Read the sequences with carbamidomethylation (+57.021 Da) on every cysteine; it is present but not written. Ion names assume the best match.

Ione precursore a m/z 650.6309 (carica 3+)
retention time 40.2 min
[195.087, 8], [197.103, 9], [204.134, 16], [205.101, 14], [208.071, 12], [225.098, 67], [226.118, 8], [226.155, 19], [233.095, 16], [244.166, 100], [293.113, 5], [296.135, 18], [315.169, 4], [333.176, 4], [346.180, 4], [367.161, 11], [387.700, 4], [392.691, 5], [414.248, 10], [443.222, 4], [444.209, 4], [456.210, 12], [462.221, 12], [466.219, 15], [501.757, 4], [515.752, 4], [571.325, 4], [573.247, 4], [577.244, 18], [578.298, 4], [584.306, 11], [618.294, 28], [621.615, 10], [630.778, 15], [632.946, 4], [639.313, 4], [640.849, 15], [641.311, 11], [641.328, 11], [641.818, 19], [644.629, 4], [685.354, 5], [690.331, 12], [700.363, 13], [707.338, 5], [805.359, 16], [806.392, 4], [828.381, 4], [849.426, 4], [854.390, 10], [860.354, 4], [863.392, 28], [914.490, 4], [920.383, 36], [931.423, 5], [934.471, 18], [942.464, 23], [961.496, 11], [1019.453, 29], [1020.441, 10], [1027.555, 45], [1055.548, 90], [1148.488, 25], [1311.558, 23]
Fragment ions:
  204.134 y2+ +GK
  333.176 y3+ +E
  462.221 y4+ +E
  577.244 y5+ +D
  690.331 y6+ +I
  805.359 y7+ +D
  920.383 y8+ +D
  1019.453 y9+ +V
  1148.488 y10+ +E
  1311.558 y11+ +Y
  863.392 y15++
  621.615 y16+++ +H
  225.098 b2+ +SH
  296.135 b3+ +A
  931.423 b8+
  466.219 b8++
  515.752 b9++ +V
  630.778 b11++ +DD
  315.169 y3-H2O+
  444.209 y4-H2O+
  854.390 y15-H2O++
  392.691 b7-H2O++
  197.103 a2+
  644.629 prec-H2O+++
Peptide: SHATNKYEVDDIDEEGK (0.99)
Modified residues: none; Chemical formula: C81H124N22O34; Precursor mass error: +3.0 ppm; Explained intensity: 40%; Organism: Homo sapiens; Order not shown by the fragments: T4-K6, G16-K17

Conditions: Species sampled: Homo sapiens. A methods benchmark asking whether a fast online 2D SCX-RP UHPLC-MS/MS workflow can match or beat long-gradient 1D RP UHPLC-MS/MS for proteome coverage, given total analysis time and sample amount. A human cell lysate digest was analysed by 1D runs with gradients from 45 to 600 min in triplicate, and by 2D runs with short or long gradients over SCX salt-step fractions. The experiment used HCD for fragmentation.